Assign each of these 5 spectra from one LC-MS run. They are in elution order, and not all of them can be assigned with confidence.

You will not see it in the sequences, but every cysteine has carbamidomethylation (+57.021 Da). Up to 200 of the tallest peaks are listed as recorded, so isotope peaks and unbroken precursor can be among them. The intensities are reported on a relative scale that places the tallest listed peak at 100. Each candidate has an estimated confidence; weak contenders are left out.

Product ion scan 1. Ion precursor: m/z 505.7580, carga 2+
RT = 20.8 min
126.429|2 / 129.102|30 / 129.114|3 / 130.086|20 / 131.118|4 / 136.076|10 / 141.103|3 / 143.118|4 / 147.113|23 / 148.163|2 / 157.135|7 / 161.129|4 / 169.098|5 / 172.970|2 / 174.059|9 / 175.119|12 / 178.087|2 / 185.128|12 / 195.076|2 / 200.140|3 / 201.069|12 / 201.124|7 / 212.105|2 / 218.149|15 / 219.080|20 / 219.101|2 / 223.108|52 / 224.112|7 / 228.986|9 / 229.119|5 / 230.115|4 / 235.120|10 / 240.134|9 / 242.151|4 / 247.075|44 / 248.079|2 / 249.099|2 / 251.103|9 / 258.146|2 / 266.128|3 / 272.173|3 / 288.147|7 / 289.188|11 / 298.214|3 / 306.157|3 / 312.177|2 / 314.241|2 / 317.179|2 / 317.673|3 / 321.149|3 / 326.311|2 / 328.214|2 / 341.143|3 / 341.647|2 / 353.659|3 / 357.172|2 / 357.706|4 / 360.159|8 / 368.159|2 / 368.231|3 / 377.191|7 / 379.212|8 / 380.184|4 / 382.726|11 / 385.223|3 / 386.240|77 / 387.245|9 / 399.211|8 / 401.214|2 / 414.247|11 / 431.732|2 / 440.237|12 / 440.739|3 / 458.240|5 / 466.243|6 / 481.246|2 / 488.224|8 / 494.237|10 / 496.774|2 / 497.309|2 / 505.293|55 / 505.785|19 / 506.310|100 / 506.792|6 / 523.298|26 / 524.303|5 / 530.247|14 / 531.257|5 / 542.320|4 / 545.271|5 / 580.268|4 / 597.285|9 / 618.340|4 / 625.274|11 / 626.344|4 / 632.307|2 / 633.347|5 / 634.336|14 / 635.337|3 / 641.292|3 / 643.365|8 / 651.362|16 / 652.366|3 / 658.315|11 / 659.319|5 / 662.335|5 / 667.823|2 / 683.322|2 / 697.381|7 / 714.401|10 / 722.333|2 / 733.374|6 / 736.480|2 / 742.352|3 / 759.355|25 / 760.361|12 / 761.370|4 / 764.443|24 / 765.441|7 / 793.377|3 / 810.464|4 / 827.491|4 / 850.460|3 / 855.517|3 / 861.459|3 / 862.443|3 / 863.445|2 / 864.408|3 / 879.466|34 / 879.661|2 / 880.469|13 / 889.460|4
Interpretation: MDLQHPAAK
Match probability: 0.99
Other candidates: none close
Share of listed intensity explained: 47%
Order not shown by the fragments: none
Peak identities: 386.240 y4; 247.075 b2; 879.466 y8; 129.102 y1-H2O; 523.298 y5; 764.443 y7; 147.113 y1; 219.080 a2; 130.086 y1-NH3; 651.362 y6; 218.149 y2; 634.336 y6-NH3; 880.469 y8 isotope; 440.237 y8²⁺; 625.274 b5; 289.188 y3; 382.726 y7²⁺; 494.237 internal DLQH; 235.120 internal HP; 240.134 internal PAA; 597.285 a5; 387.245 y4 isotope; 360.159 b3; 379.212 internal LQH; 488.224 b4; 377.191 internal HPAA; 765.441 y7 isotope; 201.124 y2-NH3; 169.098 internal PA; 524.303 y5 isotope; 229.119 internal DL; 242.151 internal LQ; 200.140 y2-H2O; 652.366 y6 isotope; 306.157 internal HPA; 635.337 y6-NH3 isotope; 793.377 b7; 317.673 y6-NH3²⁺; 864.408 b8; 440.739 y8²⁺ isotope; 862.443 y8-NH3; 368.231 y4-H2O; 861.459 y8-H2O; 141.103 internal PA-CO; 266.128 internal QH; 863.445 y8-NH3 isotope; 248.079 b2 isotope; 722.333 b6; 431.732 y8-NH3²⁺
Another precursor seems to contribute: TEHLMASNSSGPER, 3+, precursor 505.90. Ions: 175.119 y1; 368.159 b3; 401.214 y3; 458.240 y4; 545.271 y5; 683.322 b6

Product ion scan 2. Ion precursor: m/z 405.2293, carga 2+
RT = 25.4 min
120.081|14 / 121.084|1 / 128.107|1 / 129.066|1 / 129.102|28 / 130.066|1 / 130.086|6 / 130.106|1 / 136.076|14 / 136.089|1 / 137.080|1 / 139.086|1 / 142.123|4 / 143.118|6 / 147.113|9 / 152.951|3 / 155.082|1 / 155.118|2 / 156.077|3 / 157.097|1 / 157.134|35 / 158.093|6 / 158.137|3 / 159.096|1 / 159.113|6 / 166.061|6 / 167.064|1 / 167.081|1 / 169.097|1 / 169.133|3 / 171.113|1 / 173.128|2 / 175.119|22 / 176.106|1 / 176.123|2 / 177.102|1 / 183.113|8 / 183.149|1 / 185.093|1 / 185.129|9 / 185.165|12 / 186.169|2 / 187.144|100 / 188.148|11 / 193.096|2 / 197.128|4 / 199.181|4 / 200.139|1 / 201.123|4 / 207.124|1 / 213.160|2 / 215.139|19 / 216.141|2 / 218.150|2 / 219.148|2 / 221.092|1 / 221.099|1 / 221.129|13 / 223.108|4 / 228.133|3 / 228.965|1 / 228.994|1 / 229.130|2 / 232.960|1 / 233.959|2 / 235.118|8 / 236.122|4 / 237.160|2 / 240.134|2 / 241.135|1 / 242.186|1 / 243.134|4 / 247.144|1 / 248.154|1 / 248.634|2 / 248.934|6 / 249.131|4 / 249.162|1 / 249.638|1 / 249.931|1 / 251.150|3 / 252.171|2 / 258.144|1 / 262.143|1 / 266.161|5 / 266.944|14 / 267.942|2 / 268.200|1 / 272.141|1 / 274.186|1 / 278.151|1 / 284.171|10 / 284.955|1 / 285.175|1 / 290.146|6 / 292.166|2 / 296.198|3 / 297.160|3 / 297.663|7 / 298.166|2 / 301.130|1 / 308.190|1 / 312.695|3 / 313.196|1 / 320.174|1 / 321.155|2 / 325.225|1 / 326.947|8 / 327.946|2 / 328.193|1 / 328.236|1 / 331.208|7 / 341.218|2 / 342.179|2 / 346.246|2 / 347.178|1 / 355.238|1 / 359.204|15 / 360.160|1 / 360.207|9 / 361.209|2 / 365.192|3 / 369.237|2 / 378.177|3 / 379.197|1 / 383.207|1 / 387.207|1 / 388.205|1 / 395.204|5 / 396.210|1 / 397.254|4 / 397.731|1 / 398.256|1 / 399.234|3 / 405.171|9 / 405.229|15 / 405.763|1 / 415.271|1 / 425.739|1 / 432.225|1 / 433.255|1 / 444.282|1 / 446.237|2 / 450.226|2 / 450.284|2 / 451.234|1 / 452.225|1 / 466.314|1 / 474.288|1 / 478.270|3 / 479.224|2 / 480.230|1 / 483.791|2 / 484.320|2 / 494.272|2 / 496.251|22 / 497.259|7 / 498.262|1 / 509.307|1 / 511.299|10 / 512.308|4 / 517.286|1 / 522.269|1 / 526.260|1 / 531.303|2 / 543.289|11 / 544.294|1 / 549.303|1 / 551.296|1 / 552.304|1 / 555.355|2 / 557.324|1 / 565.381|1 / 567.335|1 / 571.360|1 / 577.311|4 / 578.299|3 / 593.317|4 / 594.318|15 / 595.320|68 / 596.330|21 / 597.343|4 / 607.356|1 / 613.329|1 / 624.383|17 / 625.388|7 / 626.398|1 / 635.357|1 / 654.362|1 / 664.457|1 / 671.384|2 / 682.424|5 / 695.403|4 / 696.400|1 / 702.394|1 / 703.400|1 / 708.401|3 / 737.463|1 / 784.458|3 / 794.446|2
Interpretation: TIVTGYR
Match probability: 0.90
Other candidates: none close
Share of listed intensity explained: 36%
Order not shown by the fragments: G5-Y6
Peak identities: 187.144 a2; 595.320 y5; 496.251 y4; 175.119 y1; 215.139 b2; 405.229 precursor²⁺; 136.076 immonium Y; 188.148 a2 isotope; 497.259 y4 isotope; 158.093 y1-NH3; 395.204 y3; 577.311 y5-H2O; 197.128 b2-H2O; 296.198 b3-H2O; 708.401 y6; 578.299 y5-NH3; 378.177 y3-NH3; 479.224 y4-NH3; 321.155 y2-NH3; 240.134 internal VTG-H2O; 216.141 b2 isotope; 176.123 y1 isotope; 258.144 internal VTG; 396.210 y3 isotope; 159.096 y1-NH3 isotope; 320.174 y2-H2O; 498.262 y4 2nd isotope; 137.080 immonium Y isotope; 480.230 y4-NH3 isotope

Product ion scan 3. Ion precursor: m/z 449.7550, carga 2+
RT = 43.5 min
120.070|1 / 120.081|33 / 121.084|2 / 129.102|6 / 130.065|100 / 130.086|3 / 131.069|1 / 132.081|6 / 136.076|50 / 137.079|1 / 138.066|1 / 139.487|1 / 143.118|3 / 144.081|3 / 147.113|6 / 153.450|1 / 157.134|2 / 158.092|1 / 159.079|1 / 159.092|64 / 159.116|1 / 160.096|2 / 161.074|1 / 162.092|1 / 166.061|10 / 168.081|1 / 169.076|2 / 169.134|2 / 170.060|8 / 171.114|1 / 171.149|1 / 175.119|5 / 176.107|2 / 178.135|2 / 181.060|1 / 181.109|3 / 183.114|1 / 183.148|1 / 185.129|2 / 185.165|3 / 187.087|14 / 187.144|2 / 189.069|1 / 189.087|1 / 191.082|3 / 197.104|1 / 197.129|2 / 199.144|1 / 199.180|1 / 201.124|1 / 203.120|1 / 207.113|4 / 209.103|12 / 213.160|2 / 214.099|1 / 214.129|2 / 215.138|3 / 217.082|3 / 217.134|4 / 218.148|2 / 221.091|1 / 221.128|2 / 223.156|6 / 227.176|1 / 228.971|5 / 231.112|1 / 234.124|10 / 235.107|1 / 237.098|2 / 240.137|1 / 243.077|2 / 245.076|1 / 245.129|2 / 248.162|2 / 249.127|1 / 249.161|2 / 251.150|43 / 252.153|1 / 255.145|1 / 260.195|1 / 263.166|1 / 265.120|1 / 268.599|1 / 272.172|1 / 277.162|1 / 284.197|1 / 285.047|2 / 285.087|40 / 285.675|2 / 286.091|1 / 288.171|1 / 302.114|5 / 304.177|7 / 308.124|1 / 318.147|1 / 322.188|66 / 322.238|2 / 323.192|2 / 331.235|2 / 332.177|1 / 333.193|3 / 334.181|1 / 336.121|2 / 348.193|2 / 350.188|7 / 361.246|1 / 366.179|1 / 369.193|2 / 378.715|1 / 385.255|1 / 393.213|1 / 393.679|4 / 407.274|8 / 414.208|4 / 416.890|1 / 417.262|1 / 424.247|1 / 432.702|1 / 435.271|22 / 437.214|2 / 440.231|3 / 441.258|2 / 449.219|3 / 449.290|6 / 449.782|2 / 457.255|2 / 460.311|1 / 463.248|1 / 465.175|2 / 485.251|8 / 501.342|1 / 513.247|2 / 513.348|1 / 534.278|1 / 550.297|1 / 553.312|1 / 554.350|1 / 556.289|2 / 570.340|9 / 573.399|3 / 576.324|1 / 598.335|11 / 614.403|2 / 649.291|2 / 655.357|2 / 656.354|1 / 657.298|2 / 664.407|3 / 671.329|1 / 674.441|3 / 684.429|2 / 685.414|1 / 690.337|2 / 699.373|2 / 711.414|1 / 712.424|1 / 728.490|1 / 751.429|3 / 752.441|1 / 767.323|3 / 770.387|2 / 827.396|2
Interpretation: FSYGLLAK
Match probability: 0.50
Other candidates: none close
Peak identities: 136.076 immonium Y; 120.081 immonium F; 129.102 y1-H2O; 147.113 y1; 207.113 a2; 130.086 y1-NH3; 751.429 y7; 664.407 y6; 218.148 y2; 331.235 y3; 121.084 immonium F isotope; 137.079 immonium Y isotope; 235.107 b2; 501.342 y5; 201.124 y2-NH3

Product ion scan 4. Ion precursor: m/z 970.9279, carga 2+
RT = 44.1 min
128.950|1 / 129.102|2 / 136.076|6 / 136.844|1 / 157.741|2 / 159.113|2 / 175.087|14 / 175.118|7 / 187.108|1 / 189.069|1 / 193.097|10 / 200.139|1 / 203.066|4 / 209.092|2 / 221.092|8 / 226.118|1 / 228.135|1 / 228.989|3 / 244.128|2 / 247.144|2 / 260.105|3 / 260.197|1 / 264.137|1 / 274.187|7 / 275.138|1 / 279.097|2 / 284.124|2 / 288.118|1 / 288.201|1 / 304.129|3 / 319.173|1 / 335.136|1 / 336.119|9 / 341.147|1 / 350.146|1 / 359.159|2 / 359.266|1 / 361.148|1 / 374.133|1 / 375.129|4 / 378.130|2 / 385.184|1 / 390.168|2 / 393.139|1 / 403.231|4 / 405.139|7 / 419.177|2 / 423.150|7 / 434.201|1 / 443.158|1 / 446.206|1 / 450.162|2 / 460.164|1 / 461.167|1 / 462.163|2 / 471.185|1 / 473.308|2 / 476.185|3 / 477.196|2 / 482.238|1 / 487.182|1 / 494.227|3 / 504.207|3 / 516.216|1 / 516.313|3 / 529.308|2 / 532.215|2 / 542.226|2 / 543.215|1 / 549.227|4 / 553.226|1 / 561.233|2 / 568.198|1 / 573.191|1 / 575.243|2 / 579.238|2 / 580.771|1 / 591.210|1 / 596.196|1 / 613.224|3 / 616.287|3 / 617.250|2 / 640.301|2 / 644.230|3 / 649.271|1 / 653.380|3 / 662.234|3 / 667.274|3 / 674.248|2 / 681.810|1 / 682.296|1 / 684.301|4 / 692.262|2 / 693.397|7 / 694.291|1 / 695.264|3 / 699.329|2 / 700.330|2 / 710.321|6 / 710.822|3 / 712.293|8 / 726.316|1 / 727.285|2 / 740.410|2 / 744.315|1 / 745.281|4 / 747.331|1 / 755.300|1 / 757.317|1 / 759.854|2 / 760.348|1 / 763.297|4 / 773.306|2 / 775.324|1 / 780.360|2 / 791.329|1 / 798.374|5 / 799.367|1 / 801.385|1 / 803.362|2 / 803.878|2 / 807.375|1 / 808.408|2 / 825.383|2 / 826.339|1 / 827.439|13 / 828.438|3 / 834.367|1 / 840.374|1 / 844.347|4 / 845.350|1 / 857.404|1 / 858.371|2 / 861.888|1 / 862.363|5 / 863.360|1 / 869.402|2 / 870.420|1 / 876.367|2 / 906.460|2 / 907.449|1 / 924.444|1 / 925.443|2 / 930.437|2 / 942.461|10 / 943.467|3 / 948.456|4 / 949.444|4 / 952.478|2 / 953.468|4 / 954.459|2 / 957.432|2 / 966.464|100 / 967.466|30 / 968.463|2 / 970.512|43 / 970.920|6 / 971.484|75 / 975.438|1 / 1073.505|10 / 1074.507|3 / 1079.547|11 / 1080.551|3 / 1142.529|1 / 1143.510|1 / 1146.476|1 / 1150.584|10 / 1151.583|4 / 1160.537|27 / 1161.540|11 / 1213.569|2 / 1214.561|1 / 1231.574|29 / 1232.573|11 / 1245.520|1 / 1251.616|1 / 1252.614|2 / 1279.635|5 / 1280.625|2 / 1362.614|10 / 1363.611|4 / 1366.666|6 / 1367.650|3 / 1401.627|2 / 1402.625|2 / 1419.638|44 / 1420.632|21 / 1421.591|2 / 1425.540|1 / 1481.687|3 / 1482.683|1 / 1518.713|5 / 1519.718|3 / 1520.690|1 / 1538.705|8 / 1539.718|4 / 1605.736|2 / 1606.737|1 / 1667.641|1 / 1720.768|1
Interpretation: GYDSVGMASMDSSHLEVR
Match probability: 0.99
Other candidates: none close
Share of listed intensity explained: 38%
Order not shown by the fragments: G1-Y2
Peak identities: 1419.638 y13; 1231.574 y11; 1160.537 y10; 1420.632 y13 isotope; 827.439 y7; 1161.540 y10 isotope; 1232.573 y11 isotope; 1362.614 y12; 1073.505 y9; 193.097 a2; 942.461 y8; 336.119 b3; 221.092 b2; 405.139 b4-H2O; 423.150 b4; 274.187 y2; 175.118 y1; 136.076 immonium Y; 710.321 y13²⁺; 1518.713 y14; 763.297 b8-H2O; 403.231 y3; 1363.611 y12 isotope; 203.066 internal DS; 516.313 y4; 504.207 b5-H2O; 828.438 y7 isotope; 653.380 y5; 1074.507 y9 isotope; 710.822 y13²⁺ isotope; 616.287 y11²⁺; 1519.718 y14 isotope; 943.467 y8 isotope; 260.105 internal GMA; 692.262 b7-H2O; 1402.625 y13-NH3; 561.233 b6-H2O; 740.410 y6; 803.362 y15²⁺; 759.854 y14²⁺; 1605.736 y15; 1401.627 y13-H2O; 359.159 internal DSVG; 579.238 b6; 244.128 internal SVG; 279.097 internal YD; 1213.569 y11-H2O; 925.443 y8-NH3; 159.113 internal SV-CO; 189.069 internal GM; 681.810 y12²⁺; 1142.529 y10-H2O; 187.108 internal SV; 580.771 y10²⁺; 1143.510 y10-NH3; 1720.768 y16; 226.118 internal SVG-H2O; 1425.540 b14; 1606.737 y15 isotope; 924.444 y8-H2O

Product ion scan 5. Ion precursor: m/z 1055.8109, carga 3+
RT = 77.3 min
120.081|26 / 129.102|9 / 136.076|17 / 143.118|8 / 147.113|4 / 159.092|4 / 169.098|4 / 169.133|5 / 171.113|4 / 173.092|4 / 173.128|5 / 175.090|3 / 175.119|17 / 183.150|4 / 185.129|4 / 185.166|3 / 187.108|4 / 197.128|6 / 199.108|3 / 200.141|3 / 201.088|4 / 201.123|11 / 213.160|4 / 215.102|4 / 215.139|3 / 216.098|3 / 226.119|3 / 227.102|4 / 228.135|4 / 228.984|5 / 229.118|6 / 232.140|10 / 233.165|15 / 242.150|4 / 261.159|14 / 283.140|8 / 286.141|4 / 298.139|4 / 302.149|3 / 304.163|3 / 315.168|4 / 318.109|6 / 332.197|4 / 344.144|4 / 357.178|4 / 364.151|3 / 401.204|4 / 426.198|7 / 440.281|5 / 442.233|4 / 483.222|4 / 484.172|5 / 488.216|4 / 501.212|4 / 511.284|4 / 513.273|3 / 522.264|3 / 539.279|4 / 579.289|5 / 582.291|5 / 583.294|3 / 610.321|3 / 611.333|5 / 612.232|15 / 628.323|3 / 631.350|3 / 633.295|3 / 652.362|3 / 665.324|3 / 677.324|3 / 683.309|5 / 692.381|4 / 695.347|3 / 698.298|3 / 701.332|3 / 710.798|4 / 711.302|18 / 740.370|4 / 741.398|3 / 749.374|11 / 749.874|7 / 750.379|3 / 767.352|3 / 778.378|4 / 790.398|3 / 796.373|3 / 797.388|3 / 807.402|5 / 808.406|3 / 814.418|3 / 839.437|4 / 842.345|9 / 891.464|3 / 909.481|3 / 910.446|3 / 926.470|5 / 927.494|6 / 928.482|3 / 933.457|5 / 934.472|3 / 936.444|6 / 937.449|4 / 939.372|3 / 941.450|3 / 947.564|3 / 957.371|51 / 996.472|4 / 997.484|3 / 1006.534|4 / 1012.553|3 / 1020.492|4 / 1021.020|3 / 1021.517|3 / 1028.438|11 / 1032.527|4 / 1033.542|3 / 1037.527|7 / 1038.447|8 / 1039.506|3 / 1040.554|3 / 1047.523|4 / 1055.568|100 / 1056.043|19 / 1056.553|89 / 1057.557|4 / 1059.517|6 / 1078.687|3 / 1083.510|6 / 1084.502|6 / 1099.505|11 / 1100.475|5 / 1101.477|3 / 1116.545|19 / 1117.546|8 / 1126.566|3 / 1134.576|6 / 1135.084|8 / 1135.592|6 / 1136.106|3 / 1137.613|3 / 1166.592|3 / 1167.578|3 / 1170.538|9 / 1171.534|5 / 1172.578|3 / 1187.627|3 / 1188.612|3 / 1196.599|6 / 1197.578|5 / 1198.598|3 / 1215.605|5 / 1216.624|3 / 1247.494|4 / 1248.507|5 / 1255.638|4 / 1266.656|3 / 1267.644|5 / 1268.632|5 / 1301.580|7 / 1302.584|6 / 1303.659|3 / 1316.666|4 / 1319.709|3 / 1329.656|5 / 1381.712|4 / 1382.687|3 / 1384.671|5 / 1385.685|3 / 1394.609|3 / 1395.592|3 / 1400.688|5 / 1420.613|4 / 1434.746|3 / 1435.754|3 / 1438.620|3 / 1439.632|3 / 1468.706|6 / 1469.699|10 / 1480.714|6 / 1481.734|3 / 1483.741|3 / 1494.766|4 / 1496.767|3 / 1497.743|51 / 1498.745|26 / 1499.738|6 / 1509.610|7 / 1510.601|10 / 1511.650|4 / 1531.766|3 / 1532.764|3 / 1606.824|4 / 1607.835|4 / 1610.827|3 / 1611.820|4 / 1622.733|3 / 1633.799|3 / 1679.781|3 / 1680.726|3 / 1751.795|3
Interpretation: DVEYATVHDCFTIAEIMAYEDLGFAER
Match probability: 0.90
Other candidates: none close
Share of listed intensity explained: 12%
Order not shown by the fragments: D1-V2, Y4-A14, E15-I16, F24-A25
Peak identities: 120.081 immonium F; 175.119 y1; 136.076 immonium Y; 1099.505 y9; 1170.538 y10; 1301.580 y11; 936.444 y8; 1302.584 y11 isotope; 579.289 y5; 1171.534 y10 isotope; 807.402 y7; 692.381 y6; 937.449 y8 isotope; 710.798 b12-H2O²⁺; 187.108 a2; 215.102 b2; 344.144 b3; 522.264 y4; 1622.733 b14; 808.406 y7 isotope; 304.163 y2

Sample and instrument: Recorded for this sample: organism: Metallosphaera javensis; material: whole cells; treatment: none (host monoculture). Digestion enzyme: trypsin. MS instrument: Orbitrap Exploris 480 | fragmentation: HCD.